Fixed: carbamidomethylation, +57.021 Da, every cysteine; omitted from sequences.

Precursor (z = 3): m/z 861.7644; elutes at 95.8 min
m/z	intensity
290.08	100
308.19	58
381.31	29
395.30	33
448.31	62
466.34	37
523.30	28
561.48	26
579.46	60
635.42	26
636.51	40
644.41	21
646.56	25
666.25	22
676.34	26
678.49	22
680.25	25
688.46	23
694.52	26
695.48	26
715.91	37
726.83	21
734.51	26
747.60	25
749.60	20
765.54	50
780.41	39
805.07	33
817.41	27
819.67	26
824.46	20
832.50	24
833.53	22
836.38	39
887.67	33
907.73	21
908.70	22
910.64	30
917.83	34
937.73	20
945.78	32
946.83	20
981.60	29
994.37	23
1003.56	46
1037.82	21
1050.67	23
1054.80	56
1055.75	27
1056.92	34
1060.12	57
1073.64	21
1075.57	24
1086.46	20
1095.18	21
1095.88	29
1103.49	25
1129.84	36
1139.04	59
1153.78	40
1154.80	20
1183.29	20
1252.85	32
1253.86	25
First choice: GIHSAIDASQTPDVVFASILAAFSK with a calcium ion in place of two protons (+37.947 Da) (unlocalised) [90%]
From protein: Adenylate kinase 2 (AK2, A0AC11C3V2) | Precursor neutral mass: 2582.271 Da
Peaks accounted for:
- b3, 308.19
- y3, 381.31
- b4, 395.30
- b5-H2O, 448.31
- b5, 466.34
- y5, 523.30
- b6-H2O, 561.48
- b6, 579.46
- y6, 636.51
- b13++, 666.25
- b7 or y13-H2O++, 694.52
- b14++, 715.91
- y7, 749.60
- b8 or b15++, 765.54
- y9, 907.73
- b18++, 917.83
- y18++, 945.78
- y20-H2O++, 1050.67
- y10, 1054.80
- y10 iso1, 1055.75
- y21++, 1095.18
- y22++, 1139.04
- y11, 1153.78
- y11 iso1, 1154.80
- y12, 1252.85
- y12 iso1, 1253.86

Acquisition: The sample analysed here came from Ovis aries. The study examines how chronic oral bisphenol S exposure (0 or 50 µg/kg/day) affects the granulosa cell proteome of ewes on restricted or well-fed diets, in a 2x2 design with 4 pooled biological replicates per group. Sample details: strain: Ile-de-France; material: granulosa cells from preovulatory follicles; fraction: gel band 3. Protease: trypsin. Instrument | LTQ Orbitrap Velos. Expect fragment mass errors of up to 0.5 m/z.